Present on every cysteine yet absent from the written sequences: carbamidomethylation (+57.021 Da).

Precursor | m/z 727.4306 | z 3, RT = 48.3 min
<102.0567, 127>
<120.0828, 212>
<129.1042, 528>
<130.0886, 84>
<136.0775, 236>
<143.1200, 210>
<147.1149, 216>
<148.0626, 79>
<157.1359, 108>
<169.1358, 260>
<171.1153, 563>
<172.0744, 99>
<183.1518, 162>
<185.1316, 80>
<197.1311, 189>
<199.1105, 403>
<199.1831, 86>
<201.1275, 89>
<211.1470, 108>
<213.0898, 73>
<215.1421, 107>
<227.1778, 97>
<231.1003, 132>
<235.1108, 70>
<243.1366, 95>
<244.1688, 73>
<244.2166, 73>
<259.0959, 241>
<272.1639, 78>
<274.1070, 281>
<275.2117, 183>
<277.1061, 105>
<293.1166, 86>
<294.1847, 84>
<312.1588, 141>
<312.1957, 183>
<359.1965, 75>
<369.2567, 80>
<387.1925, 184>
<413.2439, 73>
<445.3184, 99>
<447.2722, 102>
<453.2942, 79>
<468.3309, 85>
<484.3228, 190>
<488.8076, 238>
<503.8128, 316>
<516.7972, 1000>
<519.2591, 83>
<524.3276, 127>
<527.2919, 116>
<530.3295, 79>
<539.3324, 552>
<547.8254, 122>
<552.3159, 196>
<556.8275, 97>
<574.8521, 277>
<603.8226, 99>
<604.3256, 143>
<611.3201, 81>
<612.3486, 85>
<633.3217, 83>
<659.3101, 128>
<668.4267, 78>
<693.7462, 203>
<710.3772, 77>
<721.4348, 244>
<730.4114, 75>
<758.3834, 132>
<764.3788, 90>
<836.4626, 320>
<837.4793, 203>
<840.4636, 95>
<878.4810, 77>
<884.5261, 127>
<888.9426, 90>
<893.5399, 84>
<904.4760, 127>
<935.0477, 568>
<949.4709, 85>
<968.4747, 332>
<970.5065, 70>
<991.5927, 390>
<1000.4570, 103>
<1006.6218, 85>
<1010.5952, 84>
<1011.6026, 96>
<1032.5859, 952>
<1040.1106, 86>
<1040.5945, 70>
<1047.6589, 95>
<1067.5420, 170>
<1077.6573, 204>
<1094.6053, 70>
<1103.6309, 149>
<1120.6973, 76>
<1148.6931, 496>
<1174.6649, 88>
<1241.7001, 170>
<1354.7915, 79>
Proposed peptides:
1) TPITVRPGALAAPVDFEAVKK: 0.99
Error: +15.3 ppm
Bond coverage: 13 of 20
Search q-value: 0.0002
Organism: Carnobacterium divergens
Precursor neutral mass: 2179.270 Da
Residues the ladder does not order: V5-A9, P13-V14, F16-E17, A18-V19
Peak identities: [(102.06, "imm E"), (120.08, "imm F"), (129.10, "y1-H2O"), (130.09, "y1-NH3"), (147.11, "y1"), (157.14, "internal-AL-CO"), (169.14, "internal-PV-CO"), (171.12, "a2"), (183.15, "internal-PI-CO"), (185.13, "internal-AL"), (197.13, "internal-PV"), (199.11, "b2"), (201.13, "internal-TV"), (211.15, "internal-PI"), (215.14, "internal-IT"), (275.21, "y2"), (294.18, "b3-H2O"), (312.16, "internal-PVD"), (312.20, "b3"), (413.24, "b4"), (445.32, "y4"), (447.27, "b9²⁺"), (503.81, "b10²⁺"), (516.80, "y9²⁺"), (530.33, "b11-H2O²⁺"), (539.33, "b11²⁺"), (552.32, "y10²⁺"), (574.85, "b12²⁺"), (659.31, "internal-PVDFEA"), (693.75, "y20³⁺"), (721.43, "y6"), (836.46, "y7"), (884.53, "y17²⁺"), (893.54, "b9"), (935.05, "y18²⁺"), (991.59, "y19²⁺"), (1006.62, "b10"), (1032.59, "y9"), (1040.11, "y20²⁺"), (1077.66, "b11"), (1103.63, "y10"), (1120.70, "a12"), (1148.69, "b12"), (1174.66, "y11")]

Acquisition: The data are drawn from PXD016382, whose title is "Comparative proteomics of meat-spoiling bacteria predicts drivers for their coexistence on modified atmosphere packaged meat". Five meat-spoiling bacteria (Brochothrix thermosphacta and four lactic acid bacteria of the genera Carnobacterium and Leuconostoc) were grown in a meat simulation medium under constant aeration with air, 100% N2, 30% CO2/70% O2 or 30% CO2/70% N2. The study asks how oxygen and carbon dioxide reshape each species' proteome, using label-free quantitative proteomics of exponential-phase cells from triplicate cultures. Sample details: material: bacterial cells; medium: meat simulation medium; time: exponential growth phase. The proteins were cleaved with trypsin. Instrument and fragmentation method: Q Exactive HF-X, HCD.